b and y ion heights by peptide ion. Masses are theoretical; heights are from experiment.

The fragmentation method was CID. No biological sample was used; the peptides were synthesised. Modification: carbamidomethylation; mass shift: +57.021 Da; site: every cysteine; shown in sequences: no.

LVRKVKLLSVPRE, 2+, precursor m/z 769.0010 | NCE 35
304.162/1 y(2)+
362.763/1 b(6)++
369.261/13 b(3)+
401.214/11 y(3)+
407.245/1 y(7)++
419.305/1 b(7)++
471.293/1 y(8)++
475.847/2 b(8)++
497.356/6 b(4)+
500.283/5 y(4)+
519.363/2 b(9)++
520.827/2 y(9)++
568.898/8 b(10)++
584.874/3 y(10)++
587.315/15 y(5)+
596.424/4 b(5)+
617.424/3 b(11)++
662.925/14 y(11)++
695.474/100 b(12)++
700.399/13 y(6)+
712.459/10 y(12)++
724.519/9 b(6)+
813.483/16 y(7)+
837.603/3 b(7)+
941.578/24 y(8)+
950.687/8 b(8)+
1037.719/4 b(9)+
1040.646/24 y(9)+
1136.788/32 b(10)+
1168.741/40 y(10)+
1233.841/2 b(11)+
1324.842/1 y(11)+
1389.942/1 b(12)+

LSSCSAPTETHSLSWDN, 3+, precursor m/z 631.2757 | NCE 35
201.123/1 b(2)+
248.088/7 y(2)+
434.167/6 y(3)+
448.186/1 b(4)+
480.215/2 y(8)++
521.199/16 y(4)+
535.218/1 b(5)+
586.256/13 b(11)++
595.260/11 y(10)++
606.255/5 b(6)+
643.786/3 y(11)++
686.314/31 b(13)++
703.308/1 b(7)+
721.315/8 y(6)+
722.821/2 y(13)++
729.830/29 b(14)++
802.836/32 y(14)++
822.870/53 b(15)++
846.352/3 y(15)++
880.383/100 b(16)++
889.868/1 y(16)++
933.398/1 b(9)+
959.422/1 y(8)+
1034.446/1 b(10)+
1088.464/1 y(9)+
1286.565/1 y(11)+

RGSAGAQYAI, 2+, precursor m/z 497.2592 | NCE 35
203.139/5 y(2)+
214.130/1 b(2)+
215.114/1 b(5)++
250.632/1 b(6)++
301.162/1 b(3)+
314.662/1 b(7)++
366.202/5 y(3)+
372.199/1 b(4)+
396.193/17 b(8)++
429.220/1 b(5)+
431.712/100 b(9)++
565.298/1 y(5)+
622.320/1 y(6)+
628.316/7 b(7)+
693.357/1 y(7)+
780.389/1 y(8)+
791.379/13 b(8)+
837.410/1 y(9)+
862.417/16 b(9)+

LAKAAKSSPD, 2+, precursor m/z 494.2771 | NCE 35
185.128/4 b(2)+
228.152/1 b(5)++
231.098/24 y(2)+
267.132/1 y(5)++
292.200/1 b(6)++
313.223/6 b(3)+
318.130/4 y(3)+
335.716/1 b(7)++
338.169/1 y(7)++
379.232/1 b(8)++
384.261/20 b(4)+
402.217/100 y(8)++
405.162/1 y(4)+
427.758/7 b(9)++
437.735/30 y(9)++
455.298/9 b(5)+
533.257/10 y(5)+
583.393/8 b(6)+
604.294/36 y(6)+
670.425/3 b(7)+
675.331/67 y(7)+
757.457/20 b(8)+
803.426/15 y(8)+
874.463/2 y(9)+

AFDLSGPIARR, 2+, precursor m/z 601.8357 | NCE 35
175.119/3 y(1)+
219.113/2 b(2)+
306.701/2 y(5)++
331.220/1 y(2)+
334.140/10 b(3)+
335.211/5 y(6)++
378.727/5 y(7)++
402.257/2 y(3)+
435.269/100 y(8)++
447.224/1 b(4)+
492.783/8 y(9)++
514.780/1 b(10)++
515.341/1 y(4)+
534.256/2 b(5)+
566.317/2 y(10)++
591.277/1 b(6)+
612.394/2 y(5)+
669.415/2 y(6)+
688.330/1 b(7)+
756.448/3 y(7)+
801.414/1 b(8)+
869.532/1 y(8)+
872.451/1 b(9)+
984.559/1 y(9)+
1028.552/8 b(10)+

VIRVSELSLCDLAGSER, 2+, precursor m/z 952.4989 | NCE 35
369.261/1 b(3)+
391.194/1 y(3)+
448.215/2 y(4)+
454.201/3 y(8)++
499.306/1 b(9)++
510.743/5 y(9)++
519.252/62 y(5)+
555.361/7 b(5)+
579.321/2 b(10)++
632.336/100 y(6)+
636.834/13 b(11)++
675.322/2 y(12)++
684.404/9 b(6)+
693.376/4 b(12)++
718.838/6 y(13)++
728.895/6 b(13)++
757.406/11 b(14)++
768.372/15 y(14)++
797.488/13 b(7)+
800.922/5 b(15)++
846.423/5 y(15)++
884.520/7 b(8)+
907.394/10 y(8)+
997.604/3 b(9)+
1020.478/1 y(9)+
1107.510/6 y(10)+
1157.635/14 b(10)+
1220.594/5 y(11)+
1272.662/35 b(11)+
1349.637/6 y(12)+
1385.746/12 b(12)+
1436.669/1 y(13)+
1513.804/3 b(14)+
1600.836/1 b(15)+
1729.879/2 b(16)+

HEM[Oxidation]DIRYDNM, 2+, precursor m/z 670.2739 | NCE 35
264.101/3 y(2)+
267.109/41 b(2)+
321.631/1 b(5)++
379.128/2 y(3)+
399.682/20 b(6)++
406.192/6 y(6)++
414.144/6 b(3)+
481.213/5 b(7)++
529.171/68 b(4)+
537.223/6 y(8)++
538.727/61 b(8)++
542.192/11 y(4)+
595.748/43 b(9)++
601.744/3 y(9)++
642.255/100 b(5)+
698.293/20 y(5)+
798.356/10 b(6)+
811.377/94 y(6)+
926.404/13 y(7)+
961.420/4 b(7)+
1073.439/47 y(8)+
1076.447/5 b(8)+
1190.490/3 b(9)+
1202.482/21 y(9)+

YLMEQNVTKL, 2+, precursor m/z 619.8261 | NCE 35
260.197/16 y(2)+
277.155/33 b(2)+
361.245/27 y(3)+
408.195/7 b(3)+
416.232/2 y(7)++
460.313/22 y(4)+
481.752/20 y(8)++
537.238/16 b(4)+
538.294/4 y(9)++
554.279/32 b(9)++
574.356/15 y(5)+
665.296/12 b(5)+
702.414/12 y(6)+
779.339/6 b(6)+
831.457/35 y(7)+
878.408/44 b(7)+
962.498/100 y(8)+
979.455/66 b(8)+
1075.582/2 y(9)+
1107.550/10 b(9)+

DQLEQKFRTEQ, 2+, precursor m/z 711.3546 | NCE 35
244.093/22 b(2)+
276.119/1 y(2)+
340.672/3 y(5)++
357.177/14 b(3)+
371.690/5 b(6)++
377.167/3 y(3)+
404.719/1 y(6)++
445.224/1 b(7)++
468.749/5 y(7)++
486.219/11 b(4)+
523.275/7 b(8)++
533.268/44 y(4)+
533.270/44 y(8)++
614.278/7 b(5)+
638.320/33 b(10)++
653.841/100 y(10)++
680.336/71 y(5)+
742.373/3 b(6)+
808.431/42 y(6)+
889.441/16 b(7)+
936.490/50 y(7)+
1045.542/15 b(8)+
1065.532/32 y(8)+
1146.590/4 b(9)+
1178.616/13 y(9)+
1275.633/7 b(10)+